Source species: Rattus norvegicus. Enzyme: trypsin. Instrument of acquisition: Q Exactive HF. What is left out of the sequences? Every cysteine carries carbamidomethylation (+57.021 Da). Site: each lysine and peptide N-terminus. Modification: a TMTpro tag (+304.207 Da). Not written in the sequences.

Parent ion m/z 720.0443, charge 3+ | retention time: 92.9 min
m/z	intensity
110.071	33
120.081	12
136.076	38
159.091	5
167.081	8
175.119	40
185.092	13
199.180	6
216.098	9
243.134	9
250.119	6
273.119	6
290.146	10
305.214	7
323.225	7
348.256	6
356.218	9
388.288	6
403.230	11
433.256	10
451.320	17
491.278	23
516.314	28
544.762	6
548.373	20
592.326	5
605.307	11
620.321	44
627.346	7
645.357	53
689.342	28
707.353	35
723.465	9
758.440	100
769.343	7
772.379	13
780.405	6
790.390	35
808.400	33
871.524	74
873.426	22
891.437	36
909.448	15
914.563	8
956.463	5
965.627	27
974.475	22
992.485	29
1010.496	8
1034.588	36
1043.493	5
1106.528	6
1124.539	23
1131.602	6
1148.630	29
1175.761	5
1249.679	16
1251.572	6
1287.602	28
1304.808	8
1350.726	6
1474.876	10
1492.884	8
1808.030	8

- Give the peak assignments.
  175.119	y1
290.146	y2
403.230	y3
516.314	y4
645.357	y5
758.440	y6
871.524	y7
1034.588	y8
1148.630	y9
1249.679	y10
1350.726	y11
491.278	b2
620.321	b3
707.353	b4
808.400	b5
909.448	b6
1010.496	b7
1124.539	b8
1287.602	b9
273.119	y2-NH3
627.346	y5-H2O
1131.602	y9-NH3
689.342	b4-H2O
790.390	b5-H2O
891.437	b6-H2O
992.485	b7-H2O
1106.528	b8-H2O
592.326	a3
780.405	a5
216.098	TN internal
243.134	IE internal
356.218	LIE internal
136.076	Imm-Y
305.214	intact tag

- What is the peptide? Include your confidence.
  GEESTTTNYLIELIDR [99%]